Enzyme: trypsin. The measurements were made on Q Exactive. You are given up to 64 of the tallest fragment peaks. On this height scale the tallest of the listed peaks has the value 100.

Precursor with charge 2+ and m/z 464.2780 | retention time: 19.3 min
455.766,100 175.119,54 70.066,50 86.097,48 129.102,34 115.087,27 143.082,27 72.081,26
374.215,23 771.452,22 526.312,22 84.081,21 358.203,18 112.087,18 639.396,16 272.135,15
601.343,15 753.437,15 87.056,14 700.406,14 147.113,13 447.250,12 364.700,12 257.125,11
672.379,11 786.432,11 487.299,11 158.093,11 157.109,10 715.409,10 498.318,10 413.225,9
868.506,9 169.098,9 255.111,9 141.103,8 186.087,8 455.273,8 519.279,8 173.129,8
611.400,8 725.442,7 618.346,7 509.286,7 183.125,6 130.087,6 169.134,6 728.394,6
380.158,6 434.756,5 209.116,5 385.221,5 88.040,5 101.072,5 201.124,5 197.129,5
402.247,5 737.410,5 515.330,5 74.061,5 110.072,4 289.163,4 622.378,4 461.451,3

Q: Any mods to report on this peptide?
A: No, nothing to report.

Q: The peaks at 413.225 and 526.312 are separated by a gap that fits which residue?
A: The gap comes to 113.087. The residue that fits is leucine or isoleucine (L/I), residue mass 113.084.

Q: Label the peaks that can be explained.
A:
175.119,y1
289.163,y2
402.247,y3
515.330,y4
700.406,y6
771.452,y7
413.225,b4
526.312,b5
639.396,b6
753.437,b7
157.109,y1-H2O
158.093,y1-NH3
272.135,y2-NH3
385.221,y3-NH3
509.286,b5-NH3
622.378,b6-NH3
498.318,a5
611.400,a6
725.442,a7
455.273,prec-H2O++
455.766,prec-NH3++
186.087,int GQ
257.125,int AGQ
86.097,imm. L/I
87.056,imm. N
101.072,imm. Q
112.087,imm. R-NH3

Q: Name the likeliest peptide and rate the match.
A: RAGQIINR
Certainty: 99%

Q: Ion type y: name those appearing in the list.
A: y1, y2, y3, y4, y6 and y7.